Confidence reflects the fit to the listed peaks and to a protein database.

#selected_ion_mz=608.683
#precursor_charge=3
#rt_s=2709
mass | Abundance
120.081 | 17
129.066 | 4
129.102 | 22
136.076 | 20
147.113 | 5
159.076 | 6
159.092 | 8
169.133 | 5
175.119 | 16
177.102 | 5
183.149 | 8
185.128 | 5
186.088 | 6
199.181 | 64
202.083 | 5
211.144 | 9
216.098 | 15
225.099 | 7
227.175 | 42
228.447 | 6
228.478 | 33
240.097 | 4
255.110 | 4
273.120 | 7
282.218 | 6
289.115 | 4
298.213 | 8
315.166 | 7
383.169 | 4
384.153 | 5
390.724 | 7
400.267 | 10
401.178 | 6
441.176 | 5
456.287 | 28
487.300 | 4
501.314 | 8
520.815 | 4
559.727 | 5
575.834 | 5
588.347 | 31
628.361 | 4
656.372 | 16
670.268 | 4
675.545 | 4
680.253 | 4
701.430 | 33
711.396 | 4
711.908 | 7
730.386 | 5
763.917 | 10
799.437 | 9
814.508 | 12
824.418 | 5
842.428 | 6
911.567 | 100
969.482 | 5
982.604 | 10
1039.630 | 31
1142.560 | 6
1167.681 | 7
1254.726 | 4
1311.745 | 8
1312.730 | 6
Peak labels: [(175.119, "y1 +R"), (400.267, "y3 +PK"), (501.314, "y4 +T"), (588.347, "y5 +S"), (701.430, "y6 +L"), (814.508, "y7 +L"), (911.567, "y8 +P"), (456.287, "y8++"), (982.604, "y9 +A"), (1039.630, "y10 +G"), (1167.681, "y11 +Q"), (1254.726, "y12 +S"), (1311.745, "y13 +G"), (656.372, "y13++"), (763.917, "y15++ +SQ"), (799.437, "y16++ +A"), (227.175, "b2 +LL"), (298.213, "b3 +A"), (575.834, "y11-NH3++"), (711.396, "y14-H2O++"), (199.181, "a2"), (129.066, "internal GA"), (159.076, "internal AS"), (183.149, "internal PL-CO"), (185.128, "internal LA"), (186.088, "internal QG"), (211.144, "internal PL"), (216.098, "internal SQ"), (255.110, "internal SQG-H2O"), (273.120, "internal SQG"), (401.178, "internal QGSQ")]
Call: LLASQGSQGAPLLSTPKR (confidence 99%)
Formula: C79H138N24O25; Theoretical neutral mass: 1823.0265 Da; Intensity explained: 68%; Cleavages seen: 14 of 17; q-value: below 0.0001; Source protein: Kinesin-like protein KIF22 (KIF22, Q14807); Precursor neutral mass: 1823.027 Da; Order not fixed by the main ion series: S4-Q5, P16-K17

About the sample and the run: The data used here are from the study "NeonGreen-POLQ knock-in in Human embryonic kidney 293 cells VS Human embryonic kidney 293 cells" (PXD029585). Taxonomy: Homo sapiens. The sample: strain: HEK-293T; material: nuclear extract; extract: mNeonGreen-Trap immunoprecipitation. The digest was prepared with trypsin. The mass spectrometer used was Orbitrap Exploris 480, with HCD as the fragmentation method.